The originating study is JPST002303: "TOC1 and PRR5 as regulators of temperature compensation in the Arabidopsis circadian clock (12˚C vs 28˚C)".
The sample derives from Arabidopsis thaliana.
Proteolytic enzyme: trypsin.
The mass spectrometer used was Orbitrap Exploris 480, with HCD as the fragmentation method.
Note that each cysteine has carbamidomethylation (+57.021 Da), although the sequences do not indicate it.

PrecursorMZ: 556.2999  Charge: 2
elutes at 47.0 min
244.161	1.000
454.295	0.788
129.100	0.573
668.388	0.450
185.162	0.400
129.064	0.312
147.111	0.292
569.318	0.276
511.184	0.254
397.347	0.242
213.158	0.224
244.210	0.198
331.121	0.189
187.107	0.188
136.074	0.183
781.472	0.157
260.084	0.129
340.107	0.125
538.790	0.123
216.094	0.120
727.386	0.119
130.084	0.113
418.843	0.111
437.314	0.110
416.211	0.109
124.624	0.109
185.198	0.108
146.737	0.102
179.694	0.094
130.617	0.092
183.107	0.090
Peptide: AGSDLVDPLPK
Reliability: 90%
Lower-ranked matches: none in contention
Chemical formula: C49H82N12O17 | Calculated mass: 1110.5921 Da | Mass error: -6.1 ppm | Neutral mass: 1110.585 Da
Marked peaks:
147.11: y(1) +K
244.16: y(2) +P
454.30: y(4) +PL
569.32: y(5) +D
668.39: y(6) +V
781.47: y(7) +L
129.06: b(2) +AG
216.09: b(3) +S
331.12: b(4) +D
129.10: y(1)-18
130.08: y(1)-17
185.16: LV-28 internal
213.16: LV internal
260.08: GSD internal